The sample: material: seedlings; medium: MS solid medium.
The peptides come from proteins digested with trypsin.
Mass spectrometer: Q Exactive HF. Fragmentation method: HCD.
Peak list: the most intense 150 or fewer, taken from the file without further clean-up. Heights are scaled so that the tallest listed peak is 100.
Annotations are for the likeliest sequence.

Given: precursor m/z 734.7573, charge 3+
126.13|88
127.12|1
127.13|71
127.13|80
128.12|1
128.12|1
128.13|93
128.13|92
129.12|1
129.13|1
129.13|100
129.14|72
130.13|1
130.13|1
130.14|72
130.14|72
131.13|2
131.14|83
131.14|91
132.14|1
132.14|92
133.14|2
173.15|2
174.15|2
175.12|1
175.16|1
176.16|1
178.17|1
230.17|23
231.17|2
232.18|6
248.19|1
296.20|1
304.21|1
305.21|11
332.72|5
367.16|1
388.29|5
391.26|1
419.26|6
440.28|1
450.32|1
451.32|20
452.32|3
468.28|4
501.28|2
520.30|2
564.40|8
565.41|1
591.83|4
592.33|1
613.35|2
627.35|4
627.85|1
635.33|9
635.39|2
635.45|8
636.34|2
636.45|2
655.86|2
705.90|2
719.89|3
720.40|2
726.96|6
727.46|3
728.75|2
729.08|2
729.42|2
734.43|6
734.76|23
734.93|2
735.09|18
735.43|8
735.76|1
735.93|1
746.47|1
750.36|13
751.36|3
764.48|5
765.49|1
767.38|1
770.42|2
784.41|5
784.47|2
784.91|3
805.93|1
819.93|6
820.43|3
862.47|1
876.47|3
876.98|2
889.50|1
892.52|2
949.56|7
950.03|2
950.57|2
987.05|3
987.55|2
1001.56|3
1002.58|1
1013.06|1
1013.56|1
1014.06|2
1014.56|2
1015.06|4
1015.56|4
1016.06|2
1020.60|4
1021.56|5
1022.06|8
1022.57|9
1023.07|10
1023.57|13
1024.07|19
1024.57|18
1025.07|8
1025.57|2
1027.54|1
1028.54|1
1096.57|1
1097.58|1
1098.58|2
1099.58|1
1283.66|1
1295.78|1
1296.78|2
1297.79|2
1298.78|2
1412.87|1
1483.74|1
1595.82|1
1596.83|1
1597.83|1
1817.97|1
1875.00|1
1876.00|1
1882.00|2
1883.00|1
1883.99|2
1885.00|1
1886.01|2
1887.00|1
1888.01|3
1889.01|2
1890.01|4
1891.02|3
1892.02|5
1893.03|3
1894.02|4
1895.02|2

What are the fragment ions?
451.32 = y1 +K[TMTpro] | 564.40 = y2 +L | 764.48 = y4 +EA | 949.56 = y6 +GQ | 1020.60 = y7 +A | 726.96 = y8^2 +K[TMTpro] | 784.47 = y9^2 +D | 419.26 = b1 +[TMTpro]-N | 520.30 = b2 +T | 635.33 = b3 +D | 750.36 = b4 +D | 591.83 = b5^2 +K[TMTpro] | 627.35 = b6^2 +A | 655.86 = b7^2 +G | 719.89 = b8^2 +Q | 784.41 = b9^2 +E | 819.93 = b10^2 +A | 876.47 = b11^2 +L | 746.47 = y4-H2O | 391.26 = a1 | 728.75 = p-H2O^3 | 734.76 = p^3 | 305.21 = tag ion | 126.13 = tag reporter | 127.12 = tag reporter | 127.13 = tag reporter | 127.13 = tag reporter | 128.12 = tag reporter | 128.12 = tag reporter | 128.13 = tag reporter | 128.13 = tag reporter | 129.13 = tag reporter | 129.13 = tag reporter | 129.14 = tag reporter | 130.13 = tag reporter | 130.13 = tag reporter | 130.14 = tag reporter | 130.14 = tag reporter | 131.13 = tag reporter | 131.14 = tag reporter | 131.14 = tag reporter | 132.14 = tag reporter | 132.14 = tag reporter | 133.14 = tag reporter | 452.32 = y1 13C | 565.41 = y2 13C | 592.33 = b5^2 13C | 627.85 = b6^2 13C | 636.34 = b3 13C | 720.40 = b8^2 13C | 727.46 = y8^2 13C | 729.08 = p-H2O^3 13C | 729.42 = p-H2O^3 13C2 | 735.09 = p^3 13C | 735.43 = p^3 13C2 | 735.76 = p^3 13C3 | 751.36 = b4 13C | 765.49 = y4 13C | 820.43 = b10^2 13C | 876.98 = b11^2 13C | 950.57 = y6 13C

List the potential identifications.
[TMTpro]-NTDDK[TMTpro]AGQEALK[TMTpro] [99%]